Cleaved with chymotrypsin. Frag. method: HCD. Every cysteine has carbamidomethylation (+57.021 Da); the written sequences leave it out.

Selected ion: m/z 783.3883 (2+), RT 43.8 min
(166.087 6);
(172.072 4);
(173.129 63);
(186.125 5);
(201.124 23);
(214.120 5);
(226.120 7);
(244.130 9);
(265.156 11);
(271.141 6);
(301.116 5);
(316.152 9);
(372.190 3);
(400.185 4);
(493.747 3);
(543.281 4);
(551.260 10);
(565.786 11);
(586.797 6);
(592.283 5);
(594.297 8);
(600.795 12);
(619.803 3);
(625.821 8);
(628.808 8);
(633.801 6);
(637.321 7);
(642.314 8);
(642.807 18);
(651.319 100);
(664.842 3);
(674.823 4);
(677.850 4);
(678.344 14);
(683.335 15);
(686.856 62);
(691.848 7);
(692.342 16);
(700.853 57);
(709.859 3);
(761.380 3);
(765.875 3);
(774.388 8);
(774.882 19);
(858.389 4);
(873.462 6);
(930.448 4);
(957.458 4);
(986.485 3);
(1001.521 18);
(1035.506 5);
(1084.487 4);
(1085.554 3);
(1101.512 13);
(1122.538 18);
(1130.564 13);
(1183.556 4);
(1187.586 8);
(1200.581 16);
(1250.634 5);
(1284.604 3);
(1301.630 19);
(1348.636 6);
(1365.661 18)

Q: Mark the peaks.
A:
  166.087 y1
  265.156 y2
  1035.506 y8
  1122.538 y9
  1250.634 y10
  625.821 y10(2+)
  1365.661 y11
  683.335 y11(2+)
  201.124 b2
  316.152 b3
  873.462 b7
  1001.521 b8
  1130.564 b9
  565.786 b9(2+)
  1187.586 b10
  594.297 b10(2+)
  1301.630 b11
  651.319 b11(2+)
  700.853 b12(2+)
  1348.636 y11-NH3
  674.823 y11-NH3(2+)
  1284.604 b11-NH3
  642.314 b11-H2O(2+)
  642.807 b11-NH3(2+)
  691.848 b12-H2O(2+)
  692.342 b12-NH3(2+)
  173.129 a2
  774.388 parent-H2O(2+)
  774.882 parent-NH3(2+)
  172.072 internal-GN
  186.125 internal-NV-CO
  214.120 internal-NV
  244.130 internal-DK
  271.141 internal-GNV
  301.116 internal-EGN
  400.185 internal-EGNV

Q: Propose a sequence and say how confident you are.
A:
1. TVDKSRWQEGNVF (confidence 0.99)

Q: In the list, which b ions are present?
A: b2, b3, b7, b8, b9, b10, b11 and b12.

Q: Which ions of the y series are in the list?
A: y1, y2, y8, y9, y10 and y11.

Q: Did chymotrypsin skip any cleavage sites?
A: Missed cleavages: 1; C-terminal to W7.